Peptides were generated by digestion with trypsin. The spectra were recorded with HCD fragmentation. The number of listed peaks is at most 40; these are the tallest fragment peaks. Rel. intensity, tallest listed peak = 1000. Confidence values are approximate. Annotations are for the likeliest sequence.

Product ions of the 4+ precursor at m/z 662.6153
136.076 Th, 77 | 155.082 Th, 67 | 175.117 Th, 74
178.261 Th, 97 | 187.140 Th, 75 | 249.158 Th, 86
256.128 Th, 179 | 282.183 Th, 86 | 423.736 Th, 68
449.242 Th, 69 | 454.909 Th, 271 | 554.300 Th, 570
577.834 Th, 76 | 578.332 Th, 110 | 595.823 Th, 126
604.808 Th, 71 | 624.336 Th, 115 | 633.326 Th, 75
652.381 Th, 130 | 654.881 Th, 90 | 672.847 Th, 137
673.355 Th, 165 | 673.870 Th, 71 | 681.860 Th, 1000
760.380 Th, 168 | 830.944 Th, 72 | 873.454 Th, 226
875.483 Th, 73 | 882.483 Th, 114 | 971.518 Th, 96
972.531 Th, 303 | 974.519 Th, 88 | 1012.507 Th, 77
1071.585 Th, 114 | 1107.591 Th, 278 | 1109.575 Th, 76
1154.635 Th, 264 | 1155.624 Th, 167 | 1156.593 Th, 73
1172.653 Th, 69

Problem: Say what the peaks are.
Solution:
  175.117 y1 +R
  652.381 y5
  882.483 y7 +TE
  1107.591 y9 +PQ
  554.300 y9++
  633.326 y11++ +GT
  681.860 y12++ +P
  454.909 y12+++
  760.380 b6
  873.454 b7 +I
  972.531 b8 +V
  1071.585 b9 +V
  1172.653 b10 +T
  595.823 y10-H2O++
  624.336 y11-H2O++
  672.847 y12-H2O++
  673.355 y12-NH3++
  1154.635 b10-H2O
  1155.624 b10-NH3
  249.158 a2
  155.082 int. PG
  256.128 int. PGT
  136.076 Imm-Y

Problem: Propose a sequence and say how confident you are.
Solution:
1. LYQFHAIVVTLPGTPQTEHLINR (confident)

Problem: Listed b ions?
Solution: b6, b7, b8, b9 and b10.

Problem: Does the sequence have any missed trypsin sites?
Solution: There are none.

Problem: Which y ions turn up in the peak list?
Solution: y1, y5, y7, y9, y11 and y12.